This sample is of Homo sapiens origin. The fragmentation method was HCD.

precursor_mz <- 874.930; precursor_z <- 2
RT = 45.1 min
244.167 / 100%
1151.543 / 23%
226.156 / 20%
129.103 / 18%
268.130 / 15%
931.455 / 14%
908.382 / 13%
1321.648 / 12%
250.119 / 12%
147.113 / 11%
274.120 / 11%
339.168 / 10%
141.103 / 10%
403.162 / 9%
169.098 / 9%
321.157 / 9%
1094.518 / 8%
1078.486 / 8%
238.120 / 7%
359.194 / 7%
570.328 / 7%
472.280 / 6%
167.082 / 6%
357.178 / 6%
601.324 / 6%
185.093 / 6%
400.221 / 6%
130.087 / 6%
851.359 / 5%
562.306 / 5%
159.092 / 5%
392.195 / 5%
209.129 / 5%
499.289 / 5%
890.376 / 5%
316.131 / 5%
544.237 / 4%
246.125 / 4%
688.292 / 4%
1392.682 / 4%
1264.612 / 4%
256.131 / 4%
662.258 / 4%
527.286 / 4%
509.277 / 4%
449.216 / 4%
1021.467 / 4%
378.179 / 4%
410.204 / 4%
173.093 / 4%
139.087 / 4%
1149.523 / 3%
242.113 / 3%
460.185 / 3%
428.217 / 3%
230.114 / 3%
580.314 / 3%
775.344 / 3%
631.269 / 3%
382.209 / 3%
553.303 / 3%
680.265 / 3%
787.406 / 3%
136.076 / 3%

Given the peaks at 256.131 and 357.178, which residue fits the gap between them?
The observed gap, 101.047, agrees with the residue mass of threonine (T), 101.048.

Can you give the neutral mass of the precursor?
Applying (m/z − 1.00728) × 2 yields 1747.845 Da.

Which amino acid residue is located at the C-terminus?
Lysine, K.

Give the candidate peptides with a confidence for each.
APSTAGLGYGSWEIDPK - 99%

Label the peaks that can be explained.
{"y1": 147.113, "y2": 244.167, "y3": 359.194, "y4": 472.280, "y5": 601.324, "y6": 787.406, "y8": 931.455, "y9": 1094.518, "y10": 1151.543, "y12": 1321.648, "y13": 1392.682, "b2": 169.098, "b3": 256.131, "b4": 357.178, "b5": 428.217, "y1-H2O": 129.103, "y1-NH3": 130.087, "y2-H2O": 226.156, "b3-H2O": 238.120, "b4-H2O": 339.168, "b5-H2O": 410.204, "b7-H2O": 580.314, "a2": 141.103, "a5": 400.221, "int(PS-H2O)": 167.082, "int(TA)": 173.093, "int(PS)": 185.093, "int(TAG)": 230.114, "int(SW-CO)": 246.125, "int(SW)": 274.120, "int(WE)": 316.131, "int(SWE)": 403.162, "int(GSWE)": 460.185, "int(PSTAGL)": 527.286, "imm Y": 136.076, "imm W": 159.092}

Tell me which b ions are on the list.
b2, b3, b4 and b5.